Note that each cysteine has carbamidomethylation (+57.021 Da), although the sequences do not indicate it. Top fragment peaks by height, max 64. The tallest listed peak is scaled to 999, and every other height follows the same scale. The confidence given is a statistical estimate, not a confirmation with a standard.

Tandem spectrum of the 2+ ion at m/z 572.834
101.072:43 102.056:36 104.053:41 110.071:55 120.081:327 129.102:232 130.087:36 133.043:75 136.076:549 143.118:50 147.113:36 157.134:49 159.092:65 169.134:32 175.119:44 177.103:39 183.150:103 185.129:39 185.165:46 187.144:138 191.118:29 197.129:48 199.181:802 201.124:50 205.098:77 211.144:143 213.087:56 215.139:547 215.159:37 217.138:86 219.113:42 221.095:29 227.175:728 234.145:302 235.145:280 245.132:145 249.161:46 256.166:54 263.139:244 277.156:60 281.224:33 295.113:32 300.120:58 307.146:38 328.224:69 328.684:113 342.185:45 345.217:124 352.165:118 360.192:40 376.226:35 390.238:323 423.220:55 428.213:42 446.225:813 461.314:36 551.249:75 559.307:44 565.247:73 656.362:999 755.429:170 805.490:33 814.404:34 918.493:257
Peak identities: 147.113 is y1+, 234.145 is y2+, 446.225 is y4+, 559.307 is y5+, 656.362 is y6+, 328.684 is y6++, 755.429 is y7+, 918.493 is y8+, 227.175 is b2+, 390.238 is b3+, 129.102 is y1-H2O+, 130.087 is y1-NH3+, 428.213 is y4-H2O+, 199.181 is a2+, 169.134 is VP-CO internal, 183.150 is PL-CO internal, 197.129 is VP internal, 211.144 is PL internal, 213.087 is PD internal, 235.145 is YV-CO internal, 249.161 is LY-CO internal, 263.139 is YV internal, 277.156 is LY internal, 300.120 is PDS internal, 360.192 is YVP internal, 376.226 is LYV internal, 136.076 is imm. Y
Best match: LLYVPLPDSK, very high
PTMs: none; Elemental formula: C55H89N11O15; Bond coverage: 7 of 9; Source protein: AAA+ ATPase domain-containing protein (AXG93_312s1050, A0A176W931); Residues: 895-904; Taxon: Marchantia polymorpha

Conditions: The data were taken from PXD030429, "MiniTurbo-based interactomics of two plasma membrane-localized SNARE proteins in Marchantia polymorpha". The analysed material came from Marchantia polymorpha. The protease used was trypsin. Instrument: Q Exactive, HCD.